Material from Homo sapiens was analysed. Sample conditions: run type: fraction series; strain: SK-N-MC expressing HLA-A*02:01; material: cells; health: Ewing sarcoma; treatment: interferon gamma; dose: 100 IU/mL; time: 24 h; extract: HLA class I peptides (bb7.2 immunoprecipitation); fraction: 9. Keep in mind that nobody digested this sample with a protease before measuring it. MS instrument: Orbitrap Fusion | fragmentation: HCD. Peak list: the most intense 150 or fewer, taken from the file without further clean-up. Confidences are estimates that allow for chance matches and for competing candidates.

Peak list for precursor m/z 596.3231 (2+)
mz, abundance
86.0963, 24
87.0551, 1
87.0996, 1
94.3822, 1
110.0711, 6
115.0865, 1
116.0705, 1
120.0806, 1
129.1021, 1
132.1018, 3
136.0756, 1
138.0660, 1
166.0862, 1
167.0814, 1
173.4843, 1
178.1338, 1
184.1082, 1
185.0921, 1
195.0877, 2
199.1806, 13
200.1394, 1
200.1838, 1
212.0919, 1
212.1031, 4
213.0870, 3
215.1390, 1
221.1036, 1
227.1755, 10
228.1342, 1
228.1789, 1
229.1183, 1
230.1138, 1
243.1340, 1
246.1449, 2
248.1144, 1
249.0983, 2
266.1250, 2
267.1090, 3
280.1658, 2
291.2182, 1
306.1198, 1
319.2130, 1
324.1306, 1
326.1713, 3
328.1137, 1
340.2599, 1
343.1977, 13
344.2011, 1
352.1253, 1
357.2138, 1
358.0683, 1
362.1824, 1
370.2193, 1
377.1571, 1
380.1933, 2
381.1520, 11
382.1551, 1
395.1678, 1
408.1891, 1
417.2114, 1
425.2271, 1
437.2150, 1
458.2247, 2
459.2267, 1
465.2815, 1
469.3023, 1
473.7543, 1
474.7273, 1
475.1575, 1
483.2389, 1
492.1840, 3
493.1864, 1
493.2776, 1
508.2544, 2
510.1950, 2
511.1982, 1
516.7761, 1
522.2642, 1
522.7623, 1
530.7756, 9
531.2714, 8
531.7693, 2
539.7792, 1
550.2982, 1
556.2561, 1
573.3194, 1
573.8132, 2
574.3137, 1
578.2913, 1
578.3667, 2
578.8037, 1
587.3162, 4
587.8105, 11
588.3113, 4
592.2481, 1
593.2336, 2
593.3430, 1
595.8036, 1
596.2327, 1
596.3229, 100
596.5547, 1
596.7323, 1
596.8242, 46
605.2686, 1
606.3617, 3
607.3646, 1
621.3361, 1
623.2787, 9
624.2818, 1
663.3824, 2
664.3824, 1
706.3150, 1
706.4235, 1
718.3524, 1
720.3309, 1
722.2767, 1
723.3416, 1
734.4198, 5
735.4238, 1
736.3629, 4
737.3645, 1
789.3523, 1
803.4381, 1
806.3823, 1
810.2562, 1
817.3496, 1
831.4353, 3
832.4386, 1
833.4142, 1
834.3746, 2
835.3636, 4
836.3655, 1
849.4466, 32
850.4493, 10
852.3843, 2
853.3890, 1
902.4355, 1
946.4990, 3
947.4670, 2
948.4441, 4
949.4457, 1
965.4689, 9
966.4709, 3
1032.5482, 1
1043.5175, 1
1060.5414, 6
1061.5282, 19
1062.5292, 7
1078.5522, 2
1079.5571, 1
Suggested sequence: ILLEHGADPNL
Confidence in the match: 99%
Other contenders: -
Calculated mass: 1190.6295 Da; Error: +1.8 ppm; Matched intensity: 85%; Neutral mass: 1190.632 Da; Residues whose order the peaks leave open: none
Peak annotations: 86.0963 is Imm-L/I, 87.0551 is Imm-N, 87.0996 is Imm-L/I isotope, 110.0711 is Imm-H, 132.1018 is y(1), 184.1082 is internal-PN-CO, 185.0921 is internal-DP-CO, 195.0877 is internal-HG, 199.1806 is a(2), 200.1838 is a(2) isotope, 212.1031 is internal-PN, 213.0870 is internal-DP, 215.1390 is internal-LE-CO, 227.1755 is b(2), 228.1342 is y(2)-H2O, 228.1789 is b(2) isotope, 229.1183 is y(2)-NH3, 243.1340 is internal-LE, 246.1449 is y(2), 249.0983 is internal-EH-H2O, 266.1250 is internal-HGA, 267.1090 is internal-EH, 306.1198 is internal-EHG-H2O, 324.1306 is internal-EHG, 326.1713 is y(3)-NH3, 340.2599 is b(3), 343.1977 is y(3), 344.2011 is y(3) isotope, 362.1824 is internal-LEH-H2O, 380.1933 is internal-LEH, 381.1520 is internal-HGAD, 382.1551 is internal-HGAD isotope, 395.1678 is internal-EHGA, 425.2271 is b(8)^2+, 437.2150 is internal-LEHG, 458.2247 is y(4), 459.2267 is y(4) isotope, 469.3023 is b(4), 473.7543 is b(9)^2+, 474.7273 is y(9)-NH3^2+, 483.2389 is y(9)^2+, 493.2776 is internal-LLEH, 522.2642 is b(10)-NH3^2+, 522.7623 is b(10)-NH3^2+ isotope, 530.7756 is b(10)^2+, 539.7792 is y(10)^2+, 578.3667 is a(5), 587.3162 is parent-H2O^2+, 587.8105 is parent-NH3^2+, 588.3113 is parent-NH3^2+ isotope, 596.3229 is parent^2+, 596.8242 is parent^2+ isotope, 606.3617 is b(5), 607.3646 is b(5) isotope, 663.3824 is b(6), 664.3824 is b(6) isotope, 706.3150 is y(7)-NH3, 706.4235 is a(7), 723.3416 is y(7), 734.4198 is b(7), 735.4238 is b(7) isotope, 831.4353 is b(8)-H2O, 832.4386 is b(8)-H2O isotope, 834.3746 is y(8)-H2O, 835.3636 is y(8)-NH3, 836.3655 is y(8)-NH3 isotope, 849.4466 is b(8), 850.4493 is b(8) isotope, 852.3843 is y(8), 853.3890 is y(8) isotope, 946.4990 is b(9), 947.4670 is y(9)-H2O, 948.4441 is y(9)-NH3, 949.4457 is y(9)-NH3 isotope, 965.4689 is y(9), 966.4709 is y(9) isotope, 1032.5482 is a(10), 1043.5175 is b(10)-NH3, 1060.5414 is b(10), 1061.5282 is y(10)-NH3, 1062.5292 is y(10)-NH3 isotope, 1078.5522 is y(10), 1079.5571 is y(10) isotope